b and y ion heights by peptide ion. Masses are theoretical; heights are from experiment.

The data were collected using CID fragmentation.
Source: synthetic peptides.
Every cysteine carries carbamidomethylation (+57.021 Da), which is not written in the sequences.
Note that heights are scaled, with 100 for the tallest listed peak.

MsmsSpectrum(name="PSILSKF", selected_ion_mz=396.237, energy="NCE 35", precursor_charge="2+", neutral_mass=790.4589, productMz=[166.086, 185.092, 247.652, 294.181, 298.176, 304.194, 313.697, 347.710, 381.213, 411.260, 494.297, 498.292, 607.381, 626.387, 694.413], h=[84, 30, 2, 8, 30, 12, 34, 6, 48, 9, 52, 12, 53, 100, 35], ann=["y1", "b2", "y4^2+", "y2", "b3", "y5^2+", "b6^2+", "y6^2+", "y3", "b4", "y4", "b5", "y5", "b6", "y6"])

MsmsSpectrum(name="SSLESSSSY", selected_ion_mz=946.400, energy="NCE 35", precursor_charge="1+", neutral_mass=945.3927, productMz=[417.198, 443.177, 504.230, 530.209, 591.262, 659.252, 678.294, 765.326, 772.336], h=[13, 3, 28, 33, 48, 23, 48, 100, 30], ann=["b4", "y4", "b5", "y5", "b6", "y6", "b7", "b8", "y7"])

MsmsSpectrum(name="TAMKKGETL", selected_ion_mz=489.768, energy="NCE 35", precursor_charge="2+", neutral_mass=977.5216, productMz=[173.092, 233.150, 304.133, 338.205, 403.726, 424.221, 432.228, 439.244, 547.309, 560.323, 675.404, 746.387, 806.444, 847.434, 877.481], h=[25, 17, 4, 4, 100, 14, 4, 48, 21, 5, 56, 24, 73, 1, 2], ann=["b2", "y2", "b3", "y6^2+", "y7^2+", "b8^2+", "b4", "y8^2+", "y5", "b5", "y6", "b7", "y7", "b8", "y8"])

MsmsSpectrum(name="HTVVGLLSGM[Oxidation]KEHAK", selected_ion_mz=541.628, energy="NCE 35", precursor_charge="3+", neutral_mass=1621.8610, productMz=[218.150, 239.114, 338.182, 355.209, 408.705, 437.251, 452.221, 484.251, 494.272, 506.268, 508.763, 565.305, 593.816, 607.356, 612.346, 634.837, 643.350, 692.884, 703.366, 720.440, 738.885, 743.408, 759.382, 816.403, 903.435], h=[9, 17, 4, 17, 13, 13, 30, 22, 26, 17, 65, 9, 13, 26, 13, 13, 30, 100, 30, 17, 74, 96, 9, 9, 17], ann=["y2", "b2", "b3", "y3", "y7^2+", "b4", "y8^2+", "y4", "b5", "b10^2+", "y9^2+", "y10^2+", "y11^2+", "b6", "y5", "b12^2+", "y12^2+", "y13^2+", "b13^2+", "b7", "b14^2+", "y14^2+", "y6", "y7", "y8"])

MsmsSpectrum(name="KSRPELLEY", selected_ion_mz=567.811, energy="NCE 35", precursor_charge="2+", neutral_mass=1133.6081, productMz=[182.081, 311.124, 356.211, 372.235, 412.753, 424.208, 469.288, 477.274, 537.292, 598.331, 711.415, 763.387, 824.499, 919.488, 953.541, 1006.520], h=[6, 4, 4, 7, 9, 2, 3, 100, 3, 6, 12, 5, 34, 1, 11, 10], ann=["y1", "y2", "b6^2+", "b3", "b7^2+", "y3", "b4", "b8^2+", "y4", "b5", "b6", "y6", "b7", "y7", "b8", "y8"])

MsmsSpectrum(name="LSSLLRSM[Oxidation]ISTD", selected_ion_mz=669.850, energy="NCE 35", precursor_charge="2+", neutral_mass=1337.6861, productMz=[235.092, 288.155, 322.124, 379.232, 401.239, 413.192, 435.209, 452.750, 469.734, 509.292, 514.324, 526.276, 552.808, 569.792, 582.244, 603.332, 613.308, 670.425, 757.457, 825.377, 904.492, 938.461, 1017.576, 1051.545, 1104.608, 1138.577], h=[18, 4, 16, 1, 3, 2, 17, 3, 3, 10, 12, 4, 19, 14, 12, 48, 12, 1, 10, 22, 36, 22, 100, 1, 33, 7], ann=["y2", "b3", "y3", "b7^2+", "b4", "y7^2+", "y4", "b8^2+", "y8^2+", "b9^2+", "b5", "y9^2+", "b10^2+", "y10^2+", "y5", "b11^2+", "y11^2+", "b6", "b7", "y7", "b8", "y8", "b9", "y9", "b10", "y10"])

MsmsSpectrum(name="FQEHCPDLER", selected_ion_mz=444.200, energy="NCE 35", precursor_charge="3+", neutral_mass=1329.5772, productMz=[175.119, 271.622, 276.134, 304.162, 315.166, 351.637, 395.182, 400.163, 405.177, 417.246, 457.677, 463.711, 514.219, 528.232, 532.273, 542.236, 578.740, 592.262, 629.325, 702.266, 789.356], h=[4, 2, 27, 6, 29, 18, 25, 3, 3, 18, 7, 13, 6, 100, 7, 11, 2, 28, 43, 8, 10], ann=["y1", "b4^2+", "b2", "y2", "y5^2+", "b5^2+", "y6^2+", "b6^2+", "b3", "y3", "b7^2+", "y7^2+", "b8^2+", "y8^2+", "y4", "b4", "b9^2+", "y9^2+", "y5", "b5", "y6"])

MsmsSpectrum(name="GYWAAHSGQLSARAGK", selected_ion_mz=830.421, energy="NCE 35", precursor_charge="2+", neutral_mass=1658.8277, productMz=[275.171, 407.171, 431.272, 478.208, 479.712, 487.773, 502.310, 549.246, 556.302, 589.342, 591.821, 615.289, 627.339, 686.305, 693.339, 702.426, 720.379, 728.858, 757.368, 773.337, 801.910, 887.506, 958.417, 974.538, 1071.501, 1111.597, 1158.533, 1182.634, 1229.570, 1253.671, 1385.671], h=[2, 14, 7, 17, 5, 3, 10, 22, 27, 27, 15, 5, 31, 42, 14, 32, 53, 19, 31, 34, 7, 58, 14, 100, 25, 86, 8, 39, 7, 15, 5], ann=["y3", "b3", "y4", "b4", "b9^2+", "y10^2+", "y5", "b5", "y11^2+", "y6", "y12^2+", "b12^2+", "y13^2+", "b6", "b13^2+", "y7", "y14^2+", "b14^2+", "b15^2+", "b7", "y15^2+", "y9", "b9", "y10", "b10", "y11", "b11", "y12", "b12", "y13", "b13"])

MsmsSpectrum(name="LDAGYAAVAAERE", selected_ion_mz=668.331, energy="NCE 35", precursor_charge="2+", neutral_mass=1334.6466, productMz=[229.118, 300.155, 304.162, 357.177, 433.204, 504.241, 520.240, 554.275, 575.278, 591.277, 594.804, 674.347, 745.384, 761.383, 816.421, 832.420, 903.457, 979.484, 1032.500, 1036.506, 1107.543, 1188.601, 1222.570], h=[4, 3, 11, 5, 24, 68, 23, 8, 100, 22, 81, 38, 71, 48, 84, 36, 14, 14, 8, 14, 12, 4, 2], ann=["b2", "b3", "y2", "b4", "y3", "y4", "b5", "y11^2+", "y5", "b6", "b12^2+", "y6", "y7", "b8", "y8", "b9", "b10", "y9", "b11", "y10", "y11", "b12", "y12"])